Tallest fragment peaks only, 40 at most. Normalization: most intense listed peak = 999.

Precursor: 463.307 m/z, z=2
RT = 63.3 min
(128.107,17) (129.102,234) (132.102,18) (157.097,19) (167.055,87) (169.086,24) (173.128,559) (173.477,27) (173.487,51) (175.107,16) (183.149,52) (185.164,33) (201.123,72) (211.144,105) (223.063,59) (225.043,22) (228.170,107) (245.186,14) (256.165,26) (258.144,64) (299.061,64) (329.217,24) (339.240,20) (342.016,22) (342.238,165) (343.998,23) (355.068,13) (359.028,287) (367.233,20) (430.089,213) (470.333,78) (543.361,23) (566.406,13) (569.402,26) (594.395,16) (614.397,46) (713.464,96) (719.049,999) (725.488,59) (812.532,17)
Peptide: SLGVVKPLL
Chance of being right: 98%
Not ruled out: none
Explained intensity: 29%; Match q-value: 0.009; Residues the ladder does not order: S1-L2
Fragment annotation: a2 at 173.128 | y3 at 342.238 | y4 at 470.333 | b2 at 201.123 | b3 at 258.144 | y7 at 725.488 | internal GVV at 256.165 | y5 at 569.402 | internal KPL at 339.240 | y1 at 132.102 | y2 at 245.186

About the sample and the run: The sample derives from Homo sapiens. Experimental condition: run type: fraction series; strain: SK-N-MC expressing HLA-A*02:01; material: cells; health: Ewing sarcoma; treatment: untreated; extract: HLA class I peptides (bb7.2 immunoprecipitation); fraction: 4. Enzyme field: none; sample not digested. The peptides were measured on Orbitrap Fusion.